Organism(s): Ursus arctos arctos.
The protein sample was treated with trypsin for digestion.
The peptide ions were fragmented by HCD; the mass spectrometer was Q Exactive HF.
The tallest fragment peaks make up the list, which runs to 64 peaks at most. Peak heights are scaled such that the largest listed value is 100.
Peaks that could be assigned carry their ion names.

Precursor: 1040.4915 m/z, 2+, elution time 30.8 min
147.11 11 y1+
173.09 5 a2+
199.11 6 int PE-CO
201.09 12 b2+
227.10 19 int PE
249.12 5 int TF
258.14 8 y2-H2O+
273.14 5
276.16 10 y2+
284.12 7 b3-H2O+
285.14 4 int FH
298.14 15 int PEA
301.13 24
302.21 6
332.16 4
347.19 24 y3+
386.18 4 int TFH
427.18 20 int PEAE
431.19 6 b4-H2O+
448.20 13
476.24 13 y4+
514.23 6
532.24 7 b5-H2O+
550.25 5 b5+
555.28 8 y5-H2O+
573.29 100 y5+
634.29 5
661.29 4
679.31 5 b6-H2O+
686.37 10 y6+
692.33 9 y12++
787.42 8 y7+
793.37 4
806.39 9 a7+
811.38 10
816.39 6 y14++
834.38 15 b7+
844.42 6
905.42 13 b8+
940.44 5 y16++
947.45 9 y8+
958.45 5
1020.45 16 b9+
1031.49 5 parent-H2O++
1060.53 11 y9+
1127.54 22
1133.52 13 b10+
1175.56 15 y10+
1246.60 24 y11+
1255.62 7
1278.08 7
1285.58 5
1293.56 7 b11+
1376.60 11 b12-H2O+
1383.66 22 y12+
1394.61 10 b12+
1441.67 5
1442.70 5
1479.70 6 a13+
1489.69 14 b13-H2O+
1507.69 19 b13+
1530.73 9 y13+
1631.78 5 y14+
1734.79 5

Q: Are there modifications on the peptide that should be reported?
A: Yes, report carbamidomethylation on C11.

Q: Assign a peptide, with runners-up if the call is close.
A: AETFTFHADLC(cam)TLPEAEK
How sure: 0.99
Could also be: none close

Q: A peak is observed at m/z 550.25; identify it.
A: That peak, m/z 550.25, is b5+: the first 5 residues (AETFT), charge 1+.

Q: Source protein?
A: Albumin (ALB, A0A452QRW5, Ursus americanus), residues 525 to 542; number of other genes with the same peptide: 1.

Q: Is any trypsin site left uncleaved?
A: No, none.